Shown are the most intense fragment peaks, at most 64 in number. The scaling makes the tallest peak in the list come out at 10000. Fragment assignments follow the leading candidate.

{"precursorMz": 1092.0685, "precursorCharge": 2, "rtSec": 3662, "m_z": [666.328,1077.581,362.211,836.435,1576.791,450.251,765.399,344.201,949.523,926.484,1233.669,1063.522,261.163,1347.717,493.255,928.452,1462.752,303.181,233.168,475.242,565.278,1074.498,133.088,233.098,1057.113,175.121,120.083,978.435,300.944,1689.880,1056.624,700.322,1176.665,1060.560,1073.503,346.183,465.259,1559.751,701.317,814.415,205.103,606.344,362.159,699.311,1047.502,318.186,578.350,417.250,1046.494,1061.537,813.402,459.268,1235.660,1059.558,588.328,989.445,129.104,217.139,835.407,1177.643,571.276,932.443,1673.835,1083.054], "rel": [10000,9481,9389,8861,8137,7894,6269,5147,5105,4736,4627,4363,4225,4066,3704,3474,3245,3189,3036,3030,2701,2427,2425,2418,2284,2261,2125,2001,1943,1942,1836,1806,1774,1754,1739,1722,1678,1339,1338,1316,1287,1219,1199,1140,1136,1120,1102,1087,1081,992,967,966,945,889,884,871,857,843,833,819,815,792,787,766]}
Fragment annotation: 120.083 F immonium; 175.121 y1+; 205.103 int TM-CO; 233.098 int TM; 233.168 a2+; 261.163 b2+; 303.181 y3+; 344.201 b3-H2O+; 346.183 int TMI; 362.211 b3+; 450.251 y4+; 465.259 a4+; 475.242 b4-H2O+; 493.255 b4+; 565.278 y5+; 588.328 b5-H2O+; 606.344 b5+; 666.328 y6+; 765.399 y7+; 835.407 b7+; 836.435 y8+; 949.523 y9+; 989.445 b9-H2O+; 1060.560 y10-NH3+; 1077.581 y10+; 1083.054 parent-H2O++; 1233.669 y12+; 1559.751 y15-H2O+; 1673.835 y16-NH3+
Assignment: LFTMINDDGVQLAVTDFGAR [90%]
Chemical formula: C96H151N25O31S | Matched intensity: 61% | Bond coverage: 15 of 19 | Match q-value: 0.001 | Source protein: Maltose epimerase (KIJ07_03305, A0ABS7V249) | Position in protein: 14-33 | Neutral mass: 2182.122 Da

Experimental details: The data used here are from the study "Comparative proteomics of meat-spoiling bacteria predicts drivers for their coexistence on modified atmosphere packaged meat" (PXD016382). Recorded for this sample: material: bacterial cells; medium: meat simulation medium; time: exponential growth phase. Digestion was done with trypsin. The peptide ions were fragmented by HCD; the mass spectrometer was Q Exactive HF-X.